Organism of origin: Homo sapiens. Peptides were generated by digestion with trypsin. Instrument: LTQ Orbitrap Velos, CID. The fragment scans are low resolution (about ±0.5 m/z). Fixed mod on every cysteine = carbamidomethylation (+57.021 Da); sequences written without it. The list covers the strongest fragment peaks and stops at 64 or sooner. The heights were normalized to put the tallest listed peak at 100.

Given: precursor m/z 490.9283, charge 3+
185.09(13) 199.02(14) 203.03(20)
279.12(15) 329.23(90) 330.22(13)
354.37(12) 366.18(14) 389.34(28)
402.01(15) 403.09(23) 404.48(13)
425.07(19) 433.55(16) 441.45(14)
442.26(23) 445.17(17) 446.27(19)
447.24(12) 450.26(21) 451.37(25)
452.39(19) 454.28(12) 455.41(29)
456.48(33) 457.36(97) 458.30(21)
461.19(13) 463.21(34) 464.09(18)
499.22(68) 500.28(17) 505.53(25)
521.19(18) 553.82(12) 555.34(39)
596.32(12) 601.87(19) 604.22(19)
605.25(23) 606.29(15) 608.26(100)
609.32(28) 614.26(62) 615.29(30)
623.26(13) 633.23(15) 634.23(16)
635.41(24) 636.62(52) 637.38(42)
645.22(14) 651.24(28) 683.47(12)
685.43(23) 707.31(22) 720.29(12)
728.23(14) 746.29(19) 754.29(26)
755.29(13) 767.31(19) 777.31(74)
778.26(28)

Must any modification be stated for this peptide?
Yes. Present: a heavy SILAC label on K14.

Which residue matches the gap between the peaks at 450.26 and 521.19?
Delta = 70.93; match: alanine (A) (residue mass 71.04).

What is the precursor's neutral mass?
The calculation (m/z − 1.00728) × 3 returns 1469.763 Da.

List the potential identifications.
TPYVTTTVSAHSAK(+8) [firm]

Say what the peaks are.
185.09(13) [?] 199.02(14) [b2] 203.03(20) [?]
279.12(15) [?] 329.23(90) [?] 330.22(13) [?]
354.37(12) [y7(2+)] 366.18(14) [?] 389.34(28) [?]
402.01(15) [?] 403.09(23) [?] 404.48(13) [?]
425.07(19) [?] 433.55(16) [?] 441.45(14) [?]
442.26(23) [?] 445.17(17) [?] 446.27(19) [?]
447.24(12) [?] 450.26(21) [y4] 451.37(25) [?]
452.39(19) [?] 454.28(12) [?] 455.41(29) [y9(2+)]
456.48(33) [?] 457.36(97) [y13(3+)] 458.30(21) [?]
461.19(13) [b4] 463.21(34) [?] 464.09(18) [?]
499.22(68) [?] 500.28(17) [?] 505.53(25) [?]
521.19(18) [y5] 553.82(12) [?] 555.34(39) [y11(2+)]
596.32(12) [?] 601.87(19) [?] 604.22(19) [?]
605.25(23) [?] 606.29(15) [?] 608.26(100) [y6]
609.32(28) [y6 13C] 614.26(62) [b12-H2O(2+)] 615.29(30) [?]
623.26(13) [b12(2+)] 633.23(15) [?] 634.23(16) [?]
635.41(24) [?] 636.62(52) [y12(2+)] 637.38(42) [?]
645.22(14) [?] 651.24(28) [?] 683.47(12) [?]
685.43(23) [y13(2+)] 707.31(22) [y7] 720.29(12) [?]
728.23(14) [?] 746.29(19) [?] 754.29(26) [?]
755.29(13) [?] 767.31(19) [?] 777.31(74) [?]
778.26(28) [?]

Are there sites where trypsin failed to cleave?
No, none.